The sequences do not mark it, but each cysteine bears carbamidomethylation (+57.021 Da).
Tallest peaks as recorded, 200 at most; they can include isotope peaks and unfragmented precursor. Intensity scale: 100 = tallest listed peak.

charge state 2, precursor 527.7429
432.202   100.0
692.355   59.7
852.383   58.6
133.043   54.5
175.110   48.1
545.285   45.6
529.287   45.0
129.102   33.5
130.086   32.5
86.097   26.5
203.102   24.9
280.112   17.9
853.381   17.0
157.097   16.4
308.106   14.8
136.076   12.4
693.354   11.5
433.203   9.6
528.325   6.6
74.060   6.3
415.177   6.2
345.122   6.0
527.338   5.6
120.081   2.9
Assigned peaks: a1+ at 74.060 | L/I immonium at 86.097 | F immonium at 120.081 | C(cam) immonium at 133.043 | a2+ at 175.110 | b2+ at 203.102 | int CF-CO at 280.112 | int CF at 308.106 | b3-H2O+ at 345.122 | y3-NH3+ at 415.177 | y3+ at 432.202 | y3+ isotope at 433.203 | y4+ at 545.285 | y5+ at 692.355 | y5+ isotope at 693.354 | y6+ at 852.383 | y6+ isotope at 853.381
Peptide call: TTCFLPCR
Conf.: confident
Mods: only the fixed ones | Calculated monoisotopic mass: 1053.4736 Da | Error: -2.2 ppm | Matched intensity: 77% | Bond coverage: 4 of 7 | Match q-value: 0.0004 | Source protein: Acylneuraminate cytidylyltransferase (PP_1790, Q88LY6) | Organism: Pseudomonas putida | Precursor neutral mass: 1053.471 Da | Residues the ladder does not order: P6-R8

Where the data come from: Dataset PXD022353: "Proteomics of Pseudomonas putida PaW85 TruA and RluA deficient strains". Source organism: Pseudomonas putida KT2440. Enzyme: trypsin. Acquired on LTQ Orbitrap XL.